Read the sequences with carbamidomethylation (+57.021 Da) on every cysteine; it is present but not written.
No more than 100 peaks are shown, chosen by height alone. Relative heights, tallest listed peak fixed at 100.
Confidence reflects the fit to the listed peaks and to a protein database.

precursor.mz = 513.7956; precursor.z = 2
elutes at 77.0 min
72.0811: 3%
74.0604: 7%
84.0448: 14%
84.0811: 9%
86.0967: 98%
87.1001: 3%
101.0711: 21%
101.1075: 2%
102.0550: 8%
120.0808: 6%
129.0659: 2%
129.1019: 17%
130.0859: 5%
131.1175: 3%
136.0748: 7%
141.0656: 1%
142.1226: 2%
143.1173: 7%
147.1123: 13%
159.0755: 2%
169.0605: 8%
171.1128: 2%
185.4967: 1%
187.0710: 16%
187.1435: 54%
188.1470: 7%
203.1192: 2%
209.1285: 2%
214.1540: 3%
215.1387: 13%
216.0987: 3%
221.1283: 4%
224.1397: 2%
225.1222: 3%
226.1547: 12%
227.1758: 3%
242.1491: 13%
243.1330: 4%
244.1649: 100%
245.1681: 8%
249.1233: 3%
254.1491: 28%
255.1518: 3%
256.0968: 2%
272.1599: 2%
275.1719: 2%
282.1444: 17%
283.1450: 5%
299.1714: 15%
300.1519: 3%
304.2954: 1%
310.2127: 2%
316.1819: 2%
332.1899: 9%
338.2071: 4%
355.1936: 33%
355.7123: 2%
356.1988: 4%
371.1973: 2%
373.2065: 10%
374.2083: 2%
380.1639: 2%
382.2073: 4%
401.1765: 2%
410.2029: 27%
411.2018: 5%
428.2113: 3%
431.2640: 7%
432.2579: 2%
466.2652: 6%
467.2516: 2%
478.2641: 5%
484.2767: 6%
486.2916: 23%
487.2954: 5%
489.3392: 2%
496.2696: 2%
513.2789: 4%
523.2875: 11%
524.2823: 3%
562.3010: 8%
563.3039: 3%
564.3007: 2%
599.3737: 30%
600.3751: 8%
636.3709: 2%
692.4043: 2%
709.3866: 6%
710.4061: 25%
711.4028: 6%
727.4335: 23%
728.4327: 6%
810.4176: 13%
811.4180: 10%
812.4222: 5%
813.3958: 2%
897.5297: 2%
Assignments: 147.11 (y_1) | 244.16 (y_2) | 373.21 (y_3) | 486.29 (y_4) | 599.37 (y_5) | 727.43 (y_6) | 897.53 (y_8) | 187.07 (b_2) | 300.15 (b_3) | 428.21 (b_4) | 129.10 (y_1-H2O) | 130.09 (y_1-NH3) | 226.15 (y_2-H2O) | 355.19 (y_3-H2O) | 710.41 (y_6-NH3) | 169.06 (b_2-H2O) | 282.14 (b_3-H2O) | 410.20 (b_4-H2O) | 523.29 (b_5-H2O) | 636.37 (b_6-H2O) | 102.06 (a_1) | 159.08 (a_2) | 272.16 (a_3) | 143.12 (internal-GI-CO) | 171.11 (internal-GI) | 214.15 (internal-IQ-CO) | 225.12 (internal-LE-H2O) | 227.18 (internal-LL) | 242.15 (internal-IQ) | 243.13 (internal-LE) | 299.17 (internal-GIQ) | 484.28 (internal-QLLE) | 84.04 (imm. E-H2O) | 84.08 (imm. K-NH3) | 86.10 (imm. L/I) | 101.07 (imm. Q) | 101.11 (imm. K) | 87.10 (imm. L/I M+1) | 245.17 (y_2 M+1) | 283.15 (b_3-H2O M+1) | 356.20 (y_3-H2O M+1) | 374.21 (y_3 M+1) | 487.30 (y_4 M+1) | 600.38 (y_5 M+1) | 711.40 (y_6-NH3 M+1) | 728.43 (y_6 M+1)
Top hit: EGIQLLEPK 99%
Modified residues: none
Formula: C46H79N11O15
Calculated mass: 1025.5757 Da
Error: +0.9 ppm
Matched intensity: 70%
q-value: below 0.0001
Order not fixed by the main ion series: none
Probable second peptide in the scan: TLTFMVGGAK, charge 2, m/z 512.78; its peaks: 215.14 (b_2) | 275.17 (y_3) | 332.19 (y_4) | 562.30 (y_6) | 810.42 (y_8)

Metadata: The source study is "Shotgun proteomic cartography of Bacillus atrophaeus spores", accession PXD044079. The sample material stems from Bacillus atrophaeus ATCC 9372. Conditions of this sample: strain: ATCC 9372; material: spores; extract: SDS-PAGE single band, trypsin digest. Protein digestion was performed with trypsin. Analysis was carried out on Q Exactive HF.